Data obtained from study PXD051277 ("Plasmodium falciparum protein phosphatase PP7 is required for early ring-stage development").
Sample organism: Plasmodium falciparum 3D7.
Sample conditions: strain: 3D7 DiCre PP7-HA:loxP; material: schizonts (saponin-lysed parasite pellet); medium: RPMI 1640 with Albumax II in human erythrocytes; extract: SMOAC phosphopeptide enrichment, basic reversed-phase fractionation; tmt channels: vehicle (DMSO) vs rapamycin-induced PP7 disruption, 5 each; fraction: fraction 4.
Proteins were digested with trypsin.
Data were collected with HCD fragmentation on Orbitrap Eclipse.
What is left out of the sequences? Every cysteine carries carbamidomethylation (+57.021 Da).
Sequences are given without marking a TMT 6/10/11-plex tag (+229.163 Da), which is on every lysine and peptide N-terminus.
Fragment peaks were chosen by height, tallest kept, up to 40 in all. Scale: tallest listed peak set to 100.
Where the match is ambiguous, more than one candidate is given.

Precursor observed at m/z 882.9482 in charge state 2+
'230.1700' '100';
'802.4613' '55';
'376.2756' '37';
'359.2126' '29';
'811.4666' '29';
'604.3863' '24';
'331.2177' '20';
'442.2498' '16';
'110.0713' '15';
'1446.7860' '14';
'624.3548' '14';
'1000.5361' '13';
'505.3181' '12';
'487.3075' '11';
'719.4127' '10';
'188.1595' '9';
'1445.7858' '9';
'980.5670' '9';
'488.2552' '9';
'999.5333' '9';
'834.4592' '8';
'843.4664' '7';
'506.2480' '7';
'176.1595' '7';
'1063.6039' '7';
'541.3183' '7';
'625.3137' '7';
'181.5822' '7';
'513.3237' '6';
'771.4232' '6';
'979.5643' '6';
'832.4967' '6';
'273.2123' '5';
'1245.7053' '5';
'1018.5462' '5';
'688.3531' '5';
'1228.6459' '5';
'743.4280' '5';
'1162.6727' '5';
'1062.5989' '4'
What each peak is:
y1: 376.2756
y2: 505.3181
y3: 604.3863
y4: 719.4127
y5: 832.4967
y6: 979.5643
b1: 359.2126
b2: 506.2480
y2-18: 487.3075
y7-98: 1062.5989
b2-64: 442.2498
b3-64: 541.3183
b4-98: 688.3531
a1: 331.2177
intact tag: 230.1700
Leading candidate: EM(ox)VT(ph)FIDVEK (very strong)
PTMs: oxidation on M2 and phosphorylation on T4
Monoisotopic mass: 1763.8822 Da
Error: -0.2 ppm
Share of listed intensity explained: 52%
Cleavages seen: 8 of 9
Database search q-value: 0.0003
Taxon: Plasmodium falciparum
Neutral mass: 1763.882 Da
Residues whose order the peaks leave open: V3-T4